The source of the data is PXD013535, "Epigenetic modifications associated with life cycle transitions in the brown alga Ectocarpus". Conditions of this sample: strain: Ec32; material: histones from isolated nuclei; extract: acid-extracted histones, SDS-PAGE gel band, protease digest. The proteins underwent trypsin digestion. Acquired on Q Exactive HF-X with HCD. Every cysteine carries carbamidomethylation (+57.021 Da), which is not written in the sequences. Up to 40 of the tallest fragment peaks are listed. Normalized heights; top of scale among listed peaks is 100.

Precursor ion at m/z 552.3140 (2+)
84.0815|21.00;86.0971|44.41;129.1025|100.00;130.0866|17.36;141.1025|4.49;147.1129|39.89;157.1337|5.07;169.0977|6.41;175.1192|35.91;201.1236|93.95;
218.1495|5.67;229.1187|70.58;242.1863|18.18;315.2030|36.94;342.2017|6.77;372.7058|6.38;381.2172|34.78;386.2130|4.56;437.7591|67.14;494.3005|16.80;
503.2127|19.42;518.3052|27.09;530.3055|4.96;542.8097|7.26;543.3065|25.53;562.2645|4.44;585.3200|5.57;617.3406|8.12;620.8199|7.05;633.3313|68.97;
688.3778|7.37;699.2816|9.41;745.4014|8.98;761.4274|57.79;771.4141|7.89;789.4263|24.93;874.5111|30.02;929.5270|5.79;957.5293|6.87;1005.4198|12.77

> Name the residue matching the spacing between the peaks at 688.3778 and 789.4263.
For a gap of 101.0485, the match is threonine (T), with residue mass 101.0477.

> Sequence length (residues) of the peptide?
10 residues long.

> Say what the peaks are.
  147.1129 y1 +K
  218.1495 y2 +A
  315.2030 y3 +P
  617.3406 b5
  688.3778 b6 +A
  789.4263 b7 +T
  129.1025 y1-H2O
  130.0866 y1-NH3
  201.1236 y2-NH3
  771.4141 b7-H2O
  386.2130 b7-H2O^2
  761.4274 a7
  543.3065 p-H2O^2
  84.0815 immonium K-NH3
  86.0971 immonium L/I

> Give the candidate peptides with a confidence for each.
  RLFAEATPAK | 99%

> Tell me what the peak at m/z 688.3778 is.
That peak, m/z 688.3778, is b6: the first 6 residues (RLFAEA), charge 1+.

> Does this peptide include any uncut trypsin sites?
1 left uncut: after R1.

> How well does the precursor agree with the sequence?
With a calculated m/z of 552.3140, the error comes to 0.0 ppm.